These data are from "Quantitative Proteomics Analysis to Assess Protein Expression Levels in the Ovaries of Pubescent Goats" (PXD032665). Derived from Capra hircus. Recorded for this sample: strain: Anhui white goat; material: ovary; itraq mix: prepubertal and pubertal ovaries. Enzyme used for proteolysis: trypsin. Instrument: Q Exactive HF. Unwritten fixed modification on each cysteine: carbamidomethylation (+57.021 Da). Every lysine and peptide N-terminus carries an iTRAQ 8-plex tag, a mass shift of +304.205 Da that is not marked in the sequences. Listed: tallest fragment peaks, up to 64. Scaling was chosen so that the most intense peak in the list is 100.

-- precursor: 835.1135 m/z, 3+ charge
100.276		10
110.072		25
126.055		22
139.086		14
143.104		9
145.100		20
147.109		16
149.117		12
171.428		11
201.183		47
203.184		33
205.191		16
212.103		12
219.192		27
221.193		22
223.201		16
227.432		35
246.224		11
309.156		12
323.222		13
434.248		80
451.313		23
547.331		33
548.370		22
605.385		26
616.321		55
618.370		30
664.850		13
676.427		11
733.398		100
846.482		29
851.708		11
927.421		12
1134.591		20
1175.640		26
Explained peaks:
* 451.31 = y1+ +K
* 548.37 = y2+ +P
* 605.39 = y3+ +G
* 676.43 = y4+ +A
* 1134.59 = y8+
* 616.32 = y9++ +P
* 664.85 = y10++ +P
* 434.25 = b1+ +E
* 547.33 = b2+ +L
* 618.37 = b3+ +A
* 733.40 = b4+ +D
* 846.48 = b5+ +I
* 1175.64 = b8+ +TLD
* 212.10 = internal PN
* 309.16 = internal PPN
Proposed peptides:
- ELADITLDPPPNCSAGPK (prob. 99%)
PTMs: only the fixed ones | Molecular formula: C95[13C]14H179N27[15N]2O35S | Theoretical neutral mass: 2502.3249 Da | Mass error: -2.5 ppm | Bond coverage: 12 of 17 | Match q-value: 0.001 | From protein: E2 ubiquitin-conjugating enzyme (UBE2E1, A0A452FT71) | Residues: 64-81 | Taxon: Capra hircus